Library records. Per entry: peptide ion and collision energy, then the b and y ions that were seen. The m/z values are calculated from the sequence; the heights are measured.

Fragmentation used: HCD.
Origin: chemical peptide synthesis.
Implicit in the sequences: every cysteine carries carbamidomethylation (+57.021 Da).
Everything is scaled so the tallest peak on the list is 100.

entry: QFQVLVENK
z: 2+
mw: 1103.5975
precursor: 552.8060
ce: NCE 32
m_z: [976.546, 958.499, 829.478, 701.419, 616.345, 602.351, 503.261, 489.267, 404.193, 390.198, 301.679, 276.134, 261.156, 245.137, 147.113]
y: [11, 3, 36, 62, 3, 100, 4, 70, 18, 51, 3, 32, 82, 1, 20]
assignment: ["y8", "b8", "y7", "y6", "b5", "y5", "b4", "y4", "b3", "y3", "y5++", "b2", "y2", "y4++", "y1"]

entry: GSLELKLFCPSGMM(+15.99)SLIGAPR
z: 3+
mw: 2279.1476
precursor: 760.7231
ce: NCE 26
m_z: [1420.696, 1289.656, 1232.634, 1145.602, 1135.560, 1048.528, 1012.012, 991.506, 947.491, 890.949, 888.519, 860.466, 741.451, 713.430, 710.852, 696.825, 645.332, 628.366, 626.398, 616.821, 524.768, 513.314, 500.271, 496.257, 400.230, 387.187, 357.219, 343.209, 272.172, 175.119, 145.061]
y: [5, 10, 32, 4, 7, 69, 8, 11, 10, 7, 38, 38, 20, 52, 5, 22, 9, 5, 14, 72, 7, 79, 17, 8, 100, 12, 2, 15, 36, 5, 4]
assignment: ["b13", "b12", "b11", "b10", "y11", "y10", "y18++", "y9", "y17++", "y16++", "b8", "y8", "b7", "y7", "b13++", "y13++", "b12++", "b6", "y6", "b11++", "y10++", "y5", "b5", "y9++", "y4", "b4", "y7++", "y3", "y2", "y1", "b2"]

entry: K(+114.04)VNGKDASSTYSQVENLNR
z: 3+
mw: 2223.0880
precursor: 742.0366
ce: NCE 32
m_z: [1223.601, 1122.554, 1102.549, 1001.501, 959.490, 914.469, 872.458, 744.400, 645.331, 633.310, 516.289, 456.257, 402.246, 342.214, 289.162, 175.119]
y: [12, 29, 16, 11, 100, 15, 44, 78, 83, 8, 34, 8, 13, 18, 8, 12]
assignment: ["y10", "y9", "b10", "b9", "y8", "b8", "y7", "y6", "y5", "b11++", "y4", "b3", "y3", "b2", "y2", "y1"]

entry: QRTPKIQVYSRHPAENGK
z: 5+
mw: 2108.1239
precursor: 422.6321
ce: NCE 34
m_z: [747.918, 724.446, 693.350, 679.389, 629.320, 615.310, 611.362, 597.992, 579.786, 554.978, 518.257, 498.948, 498.254, 476.290, 453.261, 447.220, 426.756, 386.215, 362.727, 318.177, 308.158, 306.185, 285.167, 242.154, 204.134, 147.113]
y: [6, 9, 8, 27, 10, 20, 30, 9, 19, 7, 51, 45, 26, 4, 28, 22, 10, 24, 17, 26, 61, 5, 12, 12, 39, 100]
assignment: ["b12++", "b6", "y12++", "b11++", "y11++", "y6", "b5", "b15+++", "y10++", "b14+++", "y5", "b12+++", "y9++", "b8++", "b11+++", "y4", "b7++", "b3", "b6++", "y3", "y6++", "b5++", "b2", "b6+++", "y2", "y1"]

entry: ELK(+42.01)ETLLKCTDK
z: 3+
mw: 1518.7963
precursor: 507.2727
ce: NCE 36
m_z: [1107.571, 978.529, 877.481, 764.397, 651.313, 639.342, 554.289, 542.282, 523.218, 489.768, 439.244, 382.702, 363.187, 262.140, 243.134, 147.113]
y: [8, 30, 27, 97, 100, 54, 40, 7, 98, 36, 26, 9, 29, 24, 6, 76]
assignment: ["y9", "y8", "y7", "y6", "y5", "y10++", "y9++", "b4", "y4", "y8++", "y7++", "y6++", "y3", "y2", "b2", "y1"]

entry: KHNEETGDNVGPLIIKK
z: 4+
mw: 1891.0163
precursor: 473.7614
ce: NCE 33
m_z: [1025.428, 911.385, 867.603, 796.358, 768.534, 739.337, 711.513, 639.789, 638.289, 627.874, 614.460, 591.263, 577.351, 562.752, 513.218, 509.247, 501.376, 491.326, 456.196, 434.305, 398.683, 394.511, 388.292, 384.771, 380.204, 370.172, 356.260, 319.648, 275.208, 266.161, 255.127, 251.192, 147.113]
y: [5, 13, 2, 3, 28, 4, 27, 2, 6, 3, 19, 11, 4, 4, 100, 5, 35, 2, 54, 3, 6, 2, 35, 30, 5, 9, 43, 8, 41, 11, 3, 3, 21]
assignment: ["b9", "b8", "y8", "b7", "y7", "b6", "y6", "b12++", "b5", "y12++", "y5", "b11++", "y11++", "b10++", "b9++", "b4", "y4", "y9++", "b8++", "y8++", "b7++", "b11+++", "y3", "y7++", "b3", "b6++", "y6++", "b5++", "y2", "b2", "b4++", "y4++", "y1"]

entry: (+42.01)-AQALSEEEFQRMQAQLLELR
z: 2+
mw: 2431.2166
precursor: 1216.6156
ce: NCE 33
m_z: [1661.759, 1590.722, 1462.663, 1331.623, 1101.609, 1096.062, 1060.544, 1004.002, 970.568, 960.486, 951.954, 900.395, 895.965, 842.509, 831.443, 771.472, 771.352, 766.922, 693.388, 666.315, 643.414, 629.358, 530.330, 513.267, 426.235, 417.246, 313.151, 288.203, 242.114, 175.119]
y: [3, 3, 4, 7, 17, 5, 4, 5, 11, 3, 3, 4, 31, 14, 29, 8, 5, 33, 6, 3, 11, 4, 10, 10, 36, 13, 87, 100, 44, 55]
assignment: ["b14", "b13", "b12", "b11", "y9", "y18++", "y17++", "y16++", "y8", "y15++", "b16++", "b8", "y14++", "y7", "y13++", "y6", "b7", "y12++", "y11++", "b11++", "y5", "y10++", "y4", "b5", "b4", "y3", "b3", "y2", "b2", "y1"]

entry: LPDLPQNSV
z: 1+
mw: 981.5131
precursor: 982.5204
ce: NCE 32
m_z: [869.436, 865.441, 778.409, 664.366, 657.357, 544.273, 536.308, 447.220, 439.255, 326.171, 319.161, 211.144, 205.118]
y: [6, 3, 5, 7, 9, 100, 3, 5, 15, 42, 5, 4, 1]
assignment: ["y8", "b8", "b7", "b6", "y6", "y5", "b5", "y4", "b4", "b3", "y3", "b2", "y2"]

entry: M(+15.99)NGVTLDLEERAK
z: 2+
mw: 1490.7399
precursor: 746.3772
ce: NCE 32
m_z: [1344.712, 1230.669, 1173.647, 1074.579, 973.531, 860.447, 745.420, 632.336, 615.838, 503.294, 418.175, 374.251, 319.107, 262.086, 218.150, 147.113]
y: [5, 22, 11, 100, 35, 44, 32, 11, 8, 17, 14, 10, 25, 35, 3, 5]
assignment: ["y12", "y11", "y10", "y9", "y8", "y7", "y6", "y5", "y11++", "y4", "b4", "y3", "b3", "b2", "y2", "y1"]

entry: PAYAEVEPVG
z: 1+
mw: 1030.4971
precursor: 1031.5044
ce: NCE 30
m_z: [956.472, 857.404, 760.351, 631.309, 532.240, 403.198, 401.203, 332.160, 272.160, 175.108, 169.097]
y: [3, 6, 42, 52, 100, 42, 6, 58, 29, 7, 29]
assignment: ["b9", "b8", "b7", "b6", "b5", "b4", "y4", "b3", "y3", "y2", "b2"]